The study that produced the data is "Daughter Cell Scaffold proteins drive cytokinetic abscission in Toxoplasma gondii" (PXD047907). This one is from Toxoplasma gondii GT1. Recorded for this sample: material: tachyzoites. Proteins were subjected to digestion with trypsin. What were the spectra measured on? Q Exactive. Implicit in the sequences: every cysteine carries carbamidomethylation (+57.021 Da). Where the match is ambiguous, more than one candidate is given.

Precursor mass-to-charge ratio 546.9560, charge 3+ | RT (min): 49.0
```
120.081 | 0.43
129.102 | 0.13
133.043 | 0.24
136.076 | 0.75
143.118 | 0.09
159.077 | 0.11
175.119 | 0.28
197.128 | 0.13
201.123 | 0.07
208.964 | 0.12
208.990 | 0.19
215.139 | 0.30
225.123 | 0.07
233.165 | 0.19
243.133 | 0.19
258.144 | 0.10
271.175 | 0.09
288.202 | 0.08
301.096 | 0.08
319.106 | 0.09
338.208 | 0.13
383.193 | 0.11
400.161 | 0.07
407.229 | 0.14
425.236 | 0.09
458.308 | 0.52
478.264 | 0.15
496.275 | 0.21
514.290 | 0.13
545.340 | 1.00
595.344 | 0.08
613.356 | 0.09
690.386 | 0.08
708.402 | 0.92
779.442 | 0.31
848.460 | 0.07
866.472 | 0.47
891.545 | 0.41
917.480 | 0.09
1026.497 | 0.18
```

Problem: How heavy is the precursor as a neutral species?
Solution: Applying (m/z − 1.00728) × 3 yields 1637.846 Da.

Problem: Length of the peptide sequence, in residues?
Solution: The peptide has 15 residues.

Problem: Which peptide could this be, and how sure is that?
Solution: ELLSAVCSAYSGLLR
Probability correct: 99%

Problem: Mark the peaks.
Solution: 175.119 (y1+) | 288.202 (y2+) | 458.308 (y4+) | 545.340 (y5+) | 708.402 (y6+) | 779.442 (y7+) | 866.472 (y8+) | 1026.497 (y9+) | 243.133 (b2+) | 514.290 (b5+) | 613.356 (b6+) | 271.175 (y2-NH3+) | 690.386 (y6-H2O+) | 848.460 (y8-H2O+) | 225.123 (b2-H2O+) | 338.208 (b3-H2O+) | 425.236 (b4-H2O+) | 496.275 (b5-H2O+) | 595.344 (b6-H2O+) | 215.139 (a2+) | 159.077 (int. SA) | 201.123 (int. LS) | 258.144 (int. SAV) | 301.096 (int. CSA-H2O) | 319.106 (int. CSA) | 133.043 (imm. C(cam)) | 136.076 (imm. Y)